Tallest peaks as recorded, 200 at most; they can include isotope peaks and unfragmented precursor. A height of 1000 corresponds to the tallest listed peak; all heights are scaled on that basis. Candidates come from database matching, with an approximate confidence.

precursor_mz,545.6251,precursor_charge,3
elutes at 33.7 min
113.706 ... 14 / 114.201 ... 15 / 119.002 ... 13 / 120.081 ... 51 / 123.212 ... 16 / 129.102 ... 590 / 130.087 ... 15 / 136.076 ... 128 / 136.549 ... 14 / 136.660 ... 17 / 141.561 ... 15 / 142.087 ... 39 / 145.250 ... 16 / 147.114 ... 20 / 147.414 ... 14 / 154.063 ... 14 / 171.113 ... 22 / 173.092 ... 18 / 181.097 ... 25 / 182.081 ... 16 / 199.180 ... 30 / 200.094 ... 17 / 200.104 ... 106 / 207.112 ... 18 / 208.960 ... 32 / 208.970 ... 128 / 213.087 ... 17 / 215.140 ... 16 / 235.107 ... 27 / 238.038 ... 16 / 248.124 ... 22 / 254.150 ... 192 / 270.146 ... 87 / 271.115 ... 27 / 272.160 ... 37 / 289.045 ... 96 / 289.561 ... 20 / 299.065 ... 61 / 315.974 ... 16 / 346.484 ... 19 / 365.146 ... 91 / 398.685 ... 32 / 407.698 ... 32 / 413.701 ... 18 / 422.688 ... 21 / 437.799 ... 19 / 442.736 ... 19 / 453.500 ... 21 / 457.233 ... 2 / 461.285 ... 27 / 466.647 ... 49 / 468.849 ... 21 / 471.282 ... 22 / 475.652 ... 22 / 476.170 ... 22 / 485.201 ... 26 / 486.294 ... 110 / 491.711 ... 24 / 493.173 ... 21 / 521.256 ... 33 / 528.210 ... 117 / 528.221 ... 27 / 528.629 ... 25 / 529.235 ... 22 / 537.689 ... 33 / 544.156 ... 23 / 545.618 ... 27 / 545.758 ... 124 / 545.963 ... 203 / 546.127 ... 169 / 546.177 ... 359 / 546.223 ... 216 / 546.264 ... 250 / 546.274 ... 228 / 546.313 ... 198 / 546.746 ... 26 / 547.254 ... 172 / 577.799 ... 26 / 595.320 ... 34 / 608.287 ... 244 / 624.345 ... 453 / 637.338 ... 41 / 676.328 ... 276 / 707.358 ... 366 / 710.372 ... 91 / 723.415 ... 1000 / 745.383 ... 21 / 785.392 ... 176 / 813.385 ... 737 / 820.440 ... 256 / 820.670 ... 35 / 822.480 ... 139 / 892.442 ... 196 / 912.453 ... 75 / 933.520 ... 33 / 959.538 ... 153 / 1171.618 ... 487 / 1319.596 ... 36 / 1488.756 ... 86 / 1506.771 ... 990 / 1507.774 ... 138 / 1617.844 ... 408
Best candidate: KSFTPDHVVYARSK, probability 0.99
Modifications: none | Molecular formula: C74H115N21O21 | Share of listed intensity explained: 50% | Bond coverage: 9 of 13 | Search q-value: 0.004 | Protein: Caveolae-associated protein 1 (CAVIN1, Q6NZI2) | Protein positions: 299-312 | Protein's organism: Homo sapiens | Measured neutral mass: 1633.853 Da | Residues whose order the peaks leave open: F3-T4, P5-D6, A11-S13
Peak identities: 120.081: imm F, 129.102: y1-H2O, 130.087: y1-NH3, 136.076: imm Y, 147.114: y1, 207.112: int. SF-CO, 213.087: int. PD, 235.107: int. SF, 398.685: b7-NH3++, 461.285: y4, 577.799: y10-NH3++, 624.345: y5, 676.328: b6, 710.372: y12++, 723.415: y6, 785.392: a7, 813.385: b7, 822.480: y7, 912.453: b8, 959.538: y8, 1171.618: y10, 1488.756: b13, 1506.771: y13, 1507.774: y13 isotope

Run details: The biological source of the sample is Homo sapiens. Conditions of this sample: material: lung tumor tissue; clinical group: non-small cell lung carcinoma; extract: MHC class I immunoprecipitation (W6/32), eluted peptides. Digestion: none; peptides measured without protease treatment. Tandem mass spectra were obtained on orbitrap.